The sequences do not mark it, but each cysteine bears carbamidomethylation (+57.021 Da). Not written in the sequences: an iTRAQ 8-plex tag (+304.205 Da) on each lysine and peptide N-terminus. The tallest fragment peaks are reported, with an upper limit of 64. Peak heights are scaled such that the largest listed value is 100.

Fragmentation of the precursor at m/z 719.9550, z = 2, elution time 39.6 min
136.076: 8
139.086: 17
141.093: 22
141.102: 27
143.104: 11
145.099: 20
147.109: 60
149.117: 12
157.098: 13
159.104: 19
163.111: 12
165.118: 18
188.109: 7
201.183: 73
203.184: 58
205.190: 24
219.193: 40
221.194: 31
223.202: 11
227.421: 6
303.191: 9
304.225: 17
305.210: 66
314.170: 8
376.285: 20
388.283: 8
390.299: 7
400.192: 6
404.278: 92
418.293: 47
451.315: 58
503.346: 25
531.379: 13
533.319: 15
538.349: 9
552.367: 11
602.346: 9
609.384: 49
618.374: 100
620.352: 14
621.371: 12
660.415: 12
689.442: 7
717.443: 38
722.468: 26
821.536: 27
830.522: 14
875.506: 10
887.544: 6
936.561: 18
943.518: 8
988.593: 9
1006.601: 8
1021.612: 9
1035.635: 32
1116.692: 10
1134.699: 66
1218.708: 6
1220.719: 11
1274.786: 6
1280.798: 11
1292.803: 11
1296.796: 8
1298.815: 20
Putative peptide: VVDVIGTK (secure, 99%)
Chemical formula: C51[13C]14H115N15[15N]2O18 | Precursor mass error: -4.3 ppm | Share of listed intensity explained: 42% | Bonds covered: 7 of 7 | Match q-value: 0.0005 | Observed mass: 1437.895 Da | Order not fixed by the main ion series: none
Interpreted peaks: 305.210: intact tag, 314.170: VDV internal, 376.285: a1, 404.278: b1, 451.315: y1, 503.346: b2, 552.367: y2, 609.384: y3, 618.374: b3, 689.442: a4, 717.443: b4, 722.468: y4, 821.536: y5, 830.522: b5, 887.544: b6, 936.561: y6, 988.593: b7, 1035.635: y7

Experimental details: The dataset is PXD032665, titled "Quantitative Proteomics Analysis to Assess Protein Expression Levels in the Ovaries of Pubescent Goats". The sample was taken from Capra hircus. Sample conditions: strain: Anhui white goat; material: ovary; itraq mix: prepubertal and pubertal ovaries. Digestion: trypsin. Tandem mass spectra were obtained on Q Exactive HF.